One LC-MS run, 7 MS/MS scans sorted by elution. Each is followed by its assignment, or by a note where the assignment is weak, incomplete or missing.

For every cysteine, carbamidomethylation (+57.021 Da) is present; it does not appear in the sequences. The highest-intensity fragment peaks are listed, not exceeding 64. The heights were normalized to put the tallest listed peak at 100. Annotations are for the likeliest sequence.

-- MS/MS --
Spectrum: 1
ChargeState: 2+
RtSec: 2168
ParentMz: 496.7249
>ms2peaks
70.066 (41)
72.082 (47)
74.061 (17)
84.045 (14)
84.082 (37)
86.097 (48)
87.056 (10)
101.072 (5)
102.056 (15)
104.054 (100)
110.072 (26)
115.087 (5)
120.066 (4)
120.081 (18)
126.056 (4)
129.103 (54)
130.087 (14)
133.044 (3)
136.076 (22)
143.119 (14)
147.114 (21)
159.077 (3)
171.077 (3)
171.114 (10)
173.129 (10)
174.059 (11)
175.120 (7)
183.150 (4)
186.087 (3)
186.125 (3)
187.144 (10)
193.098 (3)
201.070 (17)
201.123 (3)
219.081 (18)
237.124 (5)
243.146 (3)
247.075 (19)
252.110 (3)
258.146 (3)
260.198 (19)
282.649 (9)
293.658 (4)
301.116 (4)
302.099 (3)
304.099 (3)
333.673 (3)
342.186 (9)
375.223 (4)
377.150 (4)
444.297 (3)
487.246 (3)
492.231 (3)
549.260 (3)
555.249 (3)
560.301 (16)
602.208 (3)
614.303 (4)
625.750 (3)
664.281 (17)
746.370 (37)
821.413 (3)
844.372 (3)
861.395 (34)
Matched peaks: no ion series assigned
Sequence: none found

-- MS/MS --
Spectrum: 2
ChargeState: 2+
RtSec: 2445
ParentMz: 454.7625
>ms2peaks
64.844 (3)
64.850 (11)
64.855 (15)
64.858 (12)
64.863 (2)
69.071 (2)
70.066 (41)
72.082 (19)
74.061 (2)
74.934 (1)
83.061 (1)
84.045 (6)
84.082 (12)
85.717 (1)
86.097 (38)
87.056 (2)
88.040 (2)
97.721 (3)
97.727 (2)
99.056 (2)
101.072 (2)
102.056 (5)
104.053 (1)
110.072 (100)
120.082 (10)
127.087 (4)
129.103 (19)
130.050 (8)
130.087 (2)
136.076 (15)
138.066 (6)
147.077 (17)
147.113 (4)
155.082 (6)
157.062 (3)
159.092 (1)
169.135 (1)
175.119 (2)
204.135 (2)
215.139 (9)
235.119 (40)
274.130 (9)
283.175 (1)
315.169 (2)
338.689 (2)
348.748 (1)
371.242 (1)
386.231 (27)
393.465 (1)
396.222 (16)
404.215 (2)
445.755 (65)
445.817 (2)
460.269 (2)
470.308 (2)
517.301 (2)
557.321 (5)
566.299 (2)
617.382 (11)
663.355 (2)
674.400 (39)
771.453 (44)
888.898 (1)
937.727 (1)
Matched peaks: no ion series assigned
Sequence: unassigned

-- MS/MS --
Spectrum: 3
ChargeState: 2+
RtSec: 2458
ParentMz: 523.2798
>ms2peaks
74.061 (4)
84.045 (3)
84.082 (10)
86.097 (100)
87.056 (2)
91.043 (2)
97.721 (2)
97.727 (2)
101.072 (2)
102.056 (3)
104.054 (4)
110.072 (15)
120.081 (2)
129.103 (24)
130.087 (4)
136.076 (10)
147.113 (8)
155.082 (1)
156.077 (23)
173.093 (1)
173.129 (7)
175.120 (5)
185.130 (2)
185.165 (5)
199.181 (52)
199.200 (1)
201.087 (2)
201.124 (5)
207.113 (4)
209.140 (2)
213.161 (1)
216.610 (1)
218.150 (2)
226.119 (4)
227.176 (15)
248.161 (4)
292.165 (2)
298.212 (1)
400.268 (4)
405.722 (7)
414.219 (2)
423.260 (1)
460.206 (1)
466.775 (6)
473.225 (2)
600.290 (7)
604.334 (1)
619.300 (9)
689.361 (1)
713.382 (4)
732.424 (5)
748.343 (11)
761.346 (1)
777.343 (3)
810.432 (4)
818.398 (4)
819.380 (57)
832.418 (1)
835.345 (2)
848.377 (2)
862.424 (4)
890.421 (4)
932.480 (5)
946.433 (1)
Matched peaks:
84.045 → imm. E-H2O
86.097 → imm. L/I
87.056 → imm. N
102.056 → imm. E
173.093 → internal-AE-CO
175.120 → y1
185.130 → internal-IA
199.181 → a2
201.087 → internal-AE
227.176 → b2
298.212 → b3
619.300 → y5
748.343 → y6
819.380 → y7
Sequence: IIAECNAVR (moderate)

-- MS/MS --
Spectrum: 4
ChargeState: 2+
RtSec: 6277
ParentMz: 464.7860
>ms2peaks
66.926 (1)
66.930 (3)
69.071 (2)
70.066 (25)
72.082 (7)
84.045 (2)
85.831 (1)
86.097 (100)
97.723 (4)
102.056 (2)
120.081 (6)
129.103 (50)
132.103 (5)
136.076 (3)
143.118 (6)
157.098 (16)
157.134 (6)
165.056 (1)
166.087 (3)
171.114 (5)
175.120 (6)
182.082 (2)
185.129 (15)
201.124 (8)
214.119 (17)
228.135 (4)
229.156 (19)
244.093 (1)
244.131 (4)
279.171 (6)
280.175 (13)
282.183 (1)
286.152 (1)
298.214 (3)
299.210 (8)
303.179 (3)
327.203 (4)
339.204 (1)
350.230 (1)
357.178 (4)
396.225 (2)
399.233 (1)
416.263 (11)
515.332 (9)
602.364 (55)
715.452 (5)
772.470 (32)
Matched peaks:
72.082 → imm. V
84.045 → imm. E-H2O
86.097 → imm. L/I
102.056 → imm. E
129.103 → a2
157.098 → b2
175.120 → y1
286.152 → y2-NH3
303.179 → y2
396.225 → b4-H2O
399.233 → y3-NH3
416.263 → y3
515.332 → y4
772.470 → y6
Sequence: GVKEVLQR (moderate)

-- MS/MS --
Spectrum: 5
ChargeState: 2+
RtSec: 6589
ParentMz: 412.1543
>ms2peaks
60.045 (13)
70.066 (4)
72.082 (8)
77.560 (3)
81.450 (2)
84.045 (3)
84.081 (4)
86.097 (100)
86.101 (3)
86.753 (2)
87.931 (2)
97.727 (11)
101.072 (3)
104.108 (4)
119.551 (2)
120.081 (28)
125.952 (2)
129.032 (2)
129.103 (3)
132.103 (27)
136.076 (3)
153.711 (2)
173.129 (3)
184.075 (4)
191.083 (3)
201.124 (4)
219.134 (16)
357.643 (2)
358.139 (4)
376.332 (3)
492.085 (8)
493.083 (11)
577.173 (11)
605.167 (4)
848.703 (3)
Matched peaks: no ion series assigned
Sequence: unknown

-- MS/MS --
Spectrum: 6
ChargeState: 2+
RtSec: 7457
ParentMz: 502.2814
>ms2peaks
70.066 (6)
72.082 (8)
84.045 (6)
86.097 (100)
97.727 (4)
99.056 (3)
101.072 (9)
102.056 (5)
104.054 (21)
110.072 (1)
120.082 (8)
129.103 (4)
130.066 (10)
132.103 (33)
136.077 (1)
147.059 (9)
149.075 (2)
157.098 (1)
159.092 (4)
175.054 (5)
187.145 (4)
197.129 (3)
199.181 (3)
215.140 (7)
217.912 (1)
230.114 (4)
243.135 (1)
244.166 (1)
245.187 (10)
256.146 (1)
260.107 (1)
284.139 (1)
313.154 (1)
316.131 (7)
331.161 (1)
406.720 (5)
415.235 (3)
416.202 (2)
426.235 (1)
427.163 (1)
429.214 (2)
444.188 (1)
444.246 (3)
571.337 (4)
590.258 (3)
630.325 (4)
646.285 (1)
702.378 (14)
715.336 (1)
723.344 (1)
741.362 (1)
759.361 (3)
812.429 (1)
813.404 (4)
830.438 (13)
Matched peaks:
84.045 → imm. E-H2O
86.097 → imm. L/I
101.072 → imm. Q
102.056 → imm. E
132.103 → y1
230.114 → b2
245.187 → y2
313.154 → b3-H2O
331.161 → b3
741.362 → b7-H2O
759.361 → b7
Sequence: TQTENGKIL (very weak)

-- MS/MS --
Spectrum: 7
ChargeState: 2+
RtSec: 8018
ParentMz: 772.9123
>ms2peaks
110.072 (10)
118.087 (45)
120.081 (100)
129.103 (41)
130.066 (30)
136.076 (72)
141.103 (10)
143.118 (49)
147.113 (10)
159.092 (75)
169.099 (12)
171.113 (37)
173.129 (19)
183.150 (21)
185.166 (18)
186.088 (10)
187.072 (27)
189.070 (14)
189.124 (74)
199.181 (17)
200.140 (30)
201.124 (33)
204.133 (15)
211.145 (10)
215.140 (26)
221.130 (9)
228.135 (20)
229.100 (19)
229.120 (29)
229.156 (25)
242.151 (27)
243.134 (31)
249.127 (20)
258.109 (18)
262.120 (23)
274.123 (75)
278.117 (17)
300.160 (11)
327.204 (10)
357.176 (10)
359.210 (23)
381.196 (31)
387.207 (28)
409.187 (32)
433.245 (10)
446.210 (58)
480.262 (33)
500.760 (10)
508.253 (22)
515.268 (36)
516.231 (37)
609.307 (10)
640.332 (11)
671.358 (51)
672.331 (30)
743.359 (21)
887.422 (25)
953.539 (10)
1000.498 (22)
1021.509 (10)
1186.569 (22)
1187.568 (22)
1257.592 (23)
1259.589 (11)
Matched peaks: no ion series assigned
Sequence: unknown

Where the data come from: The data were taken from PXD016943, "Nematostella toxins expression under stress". In terms of species, the sample is from Nematostella vectensis. Conditions of this sample: material: whole polyps (3 females pooled); strain: North Carolina population; treatment: control (20 °C, normal conditions). The peptides come from proteins digested with trypsin. Mass spectrometer Q Exactive, fragmentation HCD.